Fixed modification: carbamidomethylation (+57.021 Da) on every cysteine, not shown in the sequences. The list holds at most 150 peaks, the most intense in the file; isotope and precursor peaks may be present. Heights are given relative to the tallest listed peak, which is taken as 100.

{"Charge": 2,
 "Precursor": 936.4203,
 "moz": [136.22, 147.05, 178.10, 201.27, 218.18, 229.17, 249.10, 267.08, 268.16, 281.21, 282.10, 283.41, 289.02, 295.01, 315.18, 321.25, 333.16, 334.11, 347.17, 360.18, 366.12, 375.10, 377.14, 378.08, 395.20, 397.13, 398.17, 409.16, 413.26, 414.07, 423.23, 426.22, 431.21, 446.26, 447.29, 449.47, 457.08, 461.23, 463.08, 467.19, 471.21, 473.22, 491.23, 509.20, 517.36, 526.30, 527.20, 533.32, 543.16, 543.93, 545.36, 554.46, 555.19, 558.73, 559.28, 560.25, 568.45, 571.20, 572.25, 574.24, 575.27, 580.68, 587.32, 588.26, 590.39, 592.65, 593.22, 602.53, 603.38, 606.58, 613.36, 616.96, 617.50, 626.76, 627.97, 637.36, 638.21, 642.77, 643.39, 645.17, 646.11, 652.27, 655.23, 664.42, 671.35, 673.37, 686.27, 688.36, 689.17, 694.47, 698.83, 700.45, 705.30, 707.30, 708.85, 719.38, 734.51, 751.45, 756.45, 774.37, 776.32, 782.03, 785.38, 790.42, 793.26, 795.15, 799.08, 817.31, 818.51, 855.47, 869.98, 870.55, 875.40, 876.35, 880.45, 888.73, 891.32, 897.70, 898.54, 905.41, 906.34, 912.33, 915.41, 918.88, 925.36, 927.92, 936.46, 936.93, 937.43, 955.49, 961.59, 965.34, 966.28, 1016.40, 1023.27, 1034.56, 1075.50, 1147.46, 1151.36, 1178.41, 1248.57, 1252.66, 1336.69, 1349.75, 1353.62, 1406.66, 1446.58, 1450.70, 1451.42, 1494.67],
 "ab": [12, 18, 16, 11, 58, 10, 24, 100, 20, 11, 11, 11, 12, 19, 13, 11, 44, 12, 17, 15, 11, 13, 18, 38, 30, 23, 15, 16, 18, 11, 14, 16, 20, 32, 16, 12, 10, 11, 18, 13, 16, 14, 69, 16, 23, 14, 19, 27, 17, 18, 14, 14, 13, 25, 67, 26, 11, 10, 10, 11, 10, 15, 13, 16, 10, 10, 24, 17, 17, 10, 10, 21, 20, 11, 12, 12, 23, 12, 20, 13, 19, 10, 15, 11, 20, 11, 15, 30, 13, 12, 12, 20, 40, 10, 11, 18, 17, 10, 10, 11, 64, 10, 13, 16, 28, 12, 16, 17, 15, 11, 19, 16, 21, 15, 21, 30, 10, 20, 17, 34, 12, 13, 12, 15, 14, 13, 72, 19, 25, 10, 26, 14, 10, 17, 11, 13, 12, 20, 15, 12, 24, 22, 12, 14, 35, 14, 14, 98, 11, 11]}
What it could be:
1. MYNGGTTLEEAGDSIN[+0.9840]AK | 0.99
Modifications: deamidation on N16
Precursor error: +0.3 ppm
Share of listed intensity explained: 21%
Cleavages seen: 15 of 17
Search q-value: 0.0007
Order not shown by the fragments: M1-Y2, G12-D13
Annotated peaks:
y1 147.05
y2 218.18
a2 267.08
b2 295.01
y3-H2O 315.18
y3 333.16
b3 409.16
y4 446.26
y5 533.32
y7 705.30
b7-H2O 707.30
y8 776.32
y9 905.41
y9 iso1 906.34
y10-H2O 1016.40
y10 1034.56
y11 1147.46
y12 1248.57
y13 1349.75
y14 1406.66

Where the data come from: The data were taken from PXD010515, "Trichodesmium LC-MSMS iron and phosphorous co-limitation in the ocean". Taxonomy: Trichodesmium erythraeum IMS101. Recorded for this sample: strain: IMS101. Digestion protease: trypsin. Data acquired on Orbitrap Fusion. The fragment scans are low resolution (about ±0.5 m/z).